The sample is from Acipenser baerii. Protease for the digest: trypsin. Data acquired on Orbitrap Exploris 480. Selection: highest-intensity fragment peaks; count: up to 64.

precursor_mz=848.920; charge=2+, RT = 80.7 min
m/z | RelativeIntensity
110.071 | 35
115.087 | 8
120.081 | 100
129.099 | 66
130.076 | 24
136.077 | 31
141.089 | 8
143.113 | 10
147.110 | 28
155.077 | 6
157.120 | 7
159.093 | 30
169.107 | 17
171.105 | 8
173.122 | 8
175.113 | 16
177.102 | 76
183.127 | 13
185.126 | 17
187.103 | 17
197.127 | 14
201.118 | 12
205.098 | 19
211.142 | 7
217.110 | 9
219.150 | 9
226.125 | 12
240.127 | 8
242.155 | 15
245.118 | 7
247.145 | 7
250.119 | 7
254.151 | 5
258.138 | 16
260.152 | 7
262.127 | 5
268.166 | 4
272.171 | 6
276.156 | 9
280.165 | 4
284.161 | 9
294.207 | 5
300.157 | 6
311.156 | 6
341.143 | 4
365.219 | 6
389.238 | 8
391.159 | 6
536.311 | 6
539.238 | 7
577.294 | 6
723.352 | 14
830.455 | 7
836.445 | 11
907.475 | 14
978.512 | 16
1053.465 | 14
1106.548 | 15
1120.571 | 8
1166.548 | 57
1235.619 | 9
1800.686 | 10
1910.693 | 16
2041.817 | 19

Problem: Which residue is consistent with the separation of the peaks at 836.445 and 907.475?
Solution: Gap of 71.030 observed, consistent with residue mass 71.037 for alanine (A).

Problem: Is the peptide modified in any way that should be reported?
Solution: The answer is yes: methylthio (MMTS) blocking on C12.

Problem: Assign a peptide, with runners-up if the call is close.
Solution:
1) VFNTEQAALAIC(+45.99)SGVK | 99%

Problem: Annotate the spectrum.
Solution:
Imm-F 120.081
y1 147.110
a2 219.150
b2 247.145
y5 539.238
y7 723.352
y8 836.445
y9 907.475
y10 978.512
y11 1106.548
y12 1235.619

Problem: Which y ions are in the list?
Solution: y1, y5, y7, y8, y9, y10, y11 and y12.

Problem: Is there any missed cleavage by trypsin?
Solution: No missed cleavages.

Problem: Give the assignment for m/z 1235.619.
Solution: m/z 1235.619, ion y12, the last 12 residues (EQAALAICSGVK), charge 1+.